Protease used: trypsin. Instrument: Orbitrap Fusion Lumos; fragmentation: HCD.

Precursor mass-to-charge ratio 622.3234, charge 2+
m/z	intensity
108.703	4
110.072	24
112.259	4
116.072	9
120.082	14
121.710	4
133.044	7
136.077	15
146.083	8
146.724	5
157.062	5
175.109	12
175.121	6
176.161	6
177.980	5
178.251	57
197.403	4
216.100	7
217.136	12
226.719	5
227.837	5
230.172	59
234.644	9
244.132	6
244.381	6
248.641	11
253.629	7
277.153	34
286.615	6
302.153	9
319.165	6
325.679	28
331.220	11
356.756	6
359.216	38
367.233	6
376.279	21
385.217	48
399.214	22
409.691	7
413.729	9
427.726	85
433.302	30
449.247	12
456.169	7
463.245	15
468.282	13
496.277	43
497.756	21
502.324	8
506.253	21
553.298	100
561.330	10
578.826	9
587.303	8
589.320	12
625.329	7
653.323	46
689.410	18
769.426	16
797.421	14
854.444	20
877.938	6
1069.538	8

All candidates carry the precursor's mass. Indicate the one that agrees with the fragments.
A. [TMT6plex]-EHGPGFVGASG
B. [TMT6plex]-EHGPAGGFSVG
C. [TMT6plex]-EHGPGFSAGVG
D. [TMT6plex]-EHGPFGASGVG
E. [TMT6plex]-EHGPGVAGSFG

Candidate D. b and y ions matched in the spectrum: 5 for A, 5 for B, 7 for C, 11 for D and 3 for E.

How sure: 99%
Interpreted peaks:
ion	m/z
imm H	110.072
imm F	120.082
y2	175.109
int GAS	216.100
whole tag	230.172
int SGV	244.132
int GPF	302.153
y4	319.165
a1	331.220
b1	359.216
b5^2	399.214
b6^2	427.726
b7^2	463.245
a2	468.282
b2	496.277
b8-H2O^2	497.756
b3	553.298
a5	769.426
b5	797.421
b6	854.444
b9	1069.538